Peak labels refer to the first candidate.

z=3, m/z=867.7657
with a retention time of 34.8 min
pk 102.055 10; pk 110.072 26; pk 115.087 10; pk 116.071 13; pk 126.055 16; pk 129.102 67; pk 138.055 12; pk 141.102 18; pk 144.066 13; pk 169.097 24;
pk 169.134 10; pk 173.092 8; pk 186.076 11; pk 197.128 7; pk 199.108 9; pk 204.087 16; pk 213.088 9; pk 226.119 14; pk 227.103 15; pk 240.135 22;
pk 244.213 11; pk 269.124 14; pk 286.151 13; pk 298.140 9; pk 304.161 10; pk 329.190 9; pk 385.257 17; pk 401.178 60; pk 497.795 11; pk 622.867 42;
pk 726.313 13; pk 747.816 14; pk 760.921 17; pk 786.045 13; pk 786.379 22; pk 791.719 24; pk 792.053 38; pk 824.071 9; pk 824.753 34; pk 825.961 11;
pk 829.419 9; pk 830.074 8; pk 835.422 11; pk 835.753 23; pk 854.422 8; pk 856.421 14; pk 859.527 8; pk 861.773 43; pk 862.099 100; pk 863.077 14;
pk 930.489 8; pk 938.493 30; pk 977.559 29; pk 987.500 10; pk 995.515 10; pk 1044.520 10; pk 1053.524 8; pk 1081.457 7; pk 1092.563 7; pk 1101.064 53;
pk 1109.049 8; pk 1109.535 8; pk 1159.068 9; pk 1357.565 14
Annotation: 116.071 y1 +P, 385.257 y3 +RI, 497.795 y8²⁺, 622.867 y10²⁺ +HL, 760.921 y12²⁺ +FE, 938.493 y15²⁺ +PEE, 995.515 y16²⁺ +N, 1101.064 y18²⁺ +PN, 824.753 y20³⁺ +RD, 286.151 b2 +ER, 401.178 b3 +D, 726.313 b6 +PNN, 1081.457 b9 +PEE, 1357.565 b11 +FE, 747.816 b12²⁺ +H, 977.559 y8-NH3, 269.124 b2-NH3, 102.055 a1, 861.773 p-H2O³⁺, 862.099 p-NH3³⁺, 199.108 internal-PE-CO, 213.088 internal-DP, 227.103 internal-PE, 110.072 imm. H
Suggested sequence: ERDPNNPEEFEHLPRINERIP
ID confidence: 0.99
Mods: none | Formula: C112H173N35O37 | Intensity explained: 52% | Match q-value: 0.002 | Observed mass: 2600.275 Da | Order not fixed by the main ion series: P4-N5, P7-E9, F10-E11, P14-E18, R19-I20

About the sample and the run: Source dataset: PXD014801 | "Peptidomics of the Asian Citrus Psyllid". Taxonomy: Diaphorina citri. The study develops methods to extract endogenous peptides from the Asian citrus psyllid, the insect vector of the bacteria causing Huanglongbing, and describes its native peptidome with a focus on candidate neuropeptides. Phenol, chloroform/methanol and TCA/acetone extraction methods were compared. Protease: none. The instrument used was Orbitrap Fusion Lumos.